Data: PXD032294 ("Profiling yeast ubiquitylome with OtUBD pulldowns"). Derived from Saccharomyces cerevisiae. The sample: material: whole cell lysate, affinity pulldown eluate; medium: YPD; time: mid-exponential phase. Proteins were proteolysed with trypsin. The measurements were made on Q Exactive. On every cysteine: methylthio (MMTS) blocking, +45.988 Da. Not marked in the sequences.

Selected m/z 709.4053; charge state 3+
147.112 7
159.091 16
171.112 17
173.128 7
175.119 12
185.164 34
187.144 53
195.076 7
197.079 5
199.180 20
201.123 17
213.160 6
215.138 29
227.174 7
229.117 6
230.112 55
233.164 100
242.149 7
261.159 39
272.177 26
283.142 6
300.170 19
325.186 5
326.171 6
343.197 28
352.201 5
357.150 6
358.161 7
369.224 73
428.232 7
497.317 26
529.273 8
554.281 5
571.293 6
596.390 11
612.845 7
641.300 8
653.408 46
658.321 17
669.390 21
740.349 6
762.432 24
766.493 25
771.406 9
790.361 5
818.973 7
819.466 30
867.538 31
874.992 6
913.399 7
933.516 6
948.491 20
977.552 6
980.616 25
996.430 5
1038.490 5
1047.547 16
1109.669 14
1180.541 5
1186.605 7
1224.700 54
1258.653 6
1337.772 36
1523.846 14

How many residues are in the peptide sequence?
A total of 18 residues.

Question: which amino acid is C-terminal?
That is arginine (R).

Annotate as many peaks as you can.
175.119,y(1)
369.224,y(3)
497.317,y(4)
596.390,y(5)
653.408,y(6)
766.493,y(7)
867.538,y(8)
980.616,y(9)
1109.669,y(10)
1224.700,y(11)
612.845,y(11)^2
1337.772,y(12)
669.390,y(12)^2
1523.846,y(13)
762.432,y(13)^2
818.973,y(14)^2
933.516,y(16)^2
261.159,b(2)
352.201,y(3)-NH3
771.406,b(6)-H2O
233.164,a(2)
171.112,internal LG
187.144,internal IT-CO
201.123,internal ID-CO
215.138,internal IT
229.117,internal ID
230.112,internal TQ
242.149,internal QL
272.177,internal LW-CO
300.170,internal LW
325.186,internal ITQ-H2O
343.197,internal ITQ
358.161,internal IDE
529.273,internal TQLW
159.091,immonium W

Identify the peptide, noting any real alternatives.
FITQLWIDELTLGVKPPR (secure, 99%)